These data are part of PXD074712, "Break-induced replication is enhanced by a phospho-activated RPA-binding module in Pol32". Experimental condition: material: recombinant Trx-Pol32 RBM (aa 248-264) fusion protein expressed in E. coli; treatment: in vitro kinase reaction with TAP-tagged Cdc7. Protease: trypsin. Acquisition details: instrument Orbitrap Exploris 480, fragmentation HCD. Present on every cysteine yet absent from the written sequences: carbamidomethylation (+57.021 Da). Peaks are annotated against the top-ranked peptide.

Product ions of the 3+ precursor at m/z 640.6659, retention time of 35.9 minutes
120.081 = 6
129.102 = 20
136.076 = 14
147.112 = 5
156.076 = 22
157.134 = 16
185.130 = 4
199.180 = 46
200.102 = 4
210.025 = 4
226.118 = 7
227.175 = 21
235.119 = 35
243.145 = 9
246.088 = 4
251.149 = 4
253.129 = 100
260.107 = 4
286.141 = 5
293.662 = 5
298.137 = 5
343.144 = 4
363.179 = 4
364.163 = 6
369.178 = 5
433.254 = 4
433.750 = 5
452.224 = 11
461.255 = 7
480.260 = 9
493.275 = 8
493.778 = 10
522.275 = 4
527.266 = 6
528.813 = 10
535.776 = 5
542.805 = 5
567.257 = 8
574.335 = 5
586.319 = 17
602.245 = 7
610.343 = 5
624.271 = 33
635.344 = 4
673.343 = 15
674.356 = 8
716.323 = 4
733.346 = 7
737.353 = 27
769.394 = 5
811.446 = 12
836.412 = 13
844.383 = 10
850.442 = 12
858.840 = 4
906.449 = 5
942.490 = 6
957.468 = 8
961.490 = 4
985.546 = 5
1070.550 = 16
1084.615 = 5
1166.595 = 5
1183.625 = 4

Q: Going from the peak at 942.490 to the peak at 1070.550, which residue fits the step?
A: Gap: 128.060 | Match: glutamine (Q) | Residue mass: 128.059

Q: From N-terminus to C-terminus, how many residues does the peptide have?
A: Residue count: 17.

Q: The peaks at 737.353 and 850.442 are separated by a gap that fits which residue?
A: Gap of 113.089 observed, consistent with residue mass 113.084 for leucine or isoleucine (L/I).

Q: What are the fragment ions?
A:
* 253.129 = y2
* 199.180 = a2
* 235.119 = y2-H2O
* 624.271 = y6
* 737.353 = y7
* 156.076 = y1
* 227.175 = b2
* 1070.550 = b9
* 811.446 = b7
* 850.442 = y8
* 452.224 = y4
* 243.145 = internal NK
* 567.257 = y5
* 602.245 = internal PMNMQ
* 226.118 = internal QP
* 942.490 = b8
* 364.163 = y3-NH3
* 527.266 = b9-NH3++
* 369.178 = y7++
* 286.141 = internal LGD
* 1166.595 = b10-NH3
* 535.776 = b9++
* 260.107 = internal MQ
* 363.179 = y3-H2O
* 343.144 = internal PMN
* 200.102 = internal AQ
* 246.088 = internal MN
* 1183.625 = b10

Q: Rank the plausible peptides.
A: {"ILNKPMNMQLLGDAQPH": "high, 99%"}

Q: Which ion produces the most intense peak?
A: Ion: y2. m/z: 253.129. Corresponds to the last 2 residues (PH), charge 1+.

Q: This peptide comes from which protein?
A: ATP-dependent RNA helicase DeaD (deaD, Q8XA87, Escherichia coli), residues 550 to 566.